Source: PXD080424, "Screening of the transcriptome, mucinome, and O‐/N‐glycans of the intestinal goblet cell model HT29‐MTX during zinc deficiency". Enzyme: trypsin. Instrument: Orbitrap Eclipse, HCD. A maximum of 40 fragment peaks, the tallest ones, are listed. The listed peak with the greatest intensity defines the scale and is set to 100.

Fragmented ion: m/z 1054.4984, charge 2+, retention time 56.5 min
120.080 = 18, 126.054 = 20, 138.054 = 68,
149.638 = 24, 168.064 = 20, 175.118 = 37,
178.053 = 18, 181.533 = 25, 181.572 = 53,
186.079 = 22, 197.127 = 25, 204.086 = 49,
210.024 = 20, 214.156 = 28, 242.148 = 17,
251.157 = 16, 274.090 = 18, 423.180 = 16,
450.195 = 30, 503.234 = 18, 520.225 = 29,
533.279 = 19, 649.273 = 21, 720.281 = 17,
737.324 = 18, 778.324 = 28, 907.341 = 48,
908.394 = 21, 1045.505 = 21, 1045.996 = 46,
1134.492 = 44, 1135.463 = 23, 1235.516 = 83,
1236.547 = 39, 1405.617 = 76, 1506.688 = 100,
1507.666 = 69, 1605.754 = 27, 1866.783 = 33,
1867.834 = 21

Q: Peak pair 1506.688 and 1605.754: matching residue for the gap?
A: Observed difference: 99.066. Matching residue: valine (V). Residue mass: 99.068.

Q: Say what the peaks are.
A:
- y1 +R, 175.12
- y4 +NCQ, 520.23
- y5 +E, 649.27
- y6 +E, 778.32
- y7 +E, 907.34
- y9 +NI, 1134.49
- y10 +T, 1235.52
- y12 +GL, 1405.62
- y13 +T, 1506.69
- y14 +V, 1605.75
- b2 +QL, 242.15
- a2, 214.16
- precursor-18^2, 1045.51
- precursor-17^2, 1046.00

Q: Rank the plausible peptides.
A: QLSSSVTGLTNIEEENCQR - confident

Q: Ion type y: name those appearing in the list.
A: y1, y4, y5, y6, y7, y9, y10, y12, y13 and y14.

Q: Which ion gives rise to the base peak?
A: The annotation at m/z 1506.688 is y13, which stands for the last 13 residues (TGLTNIEEENCQR), charge 1+.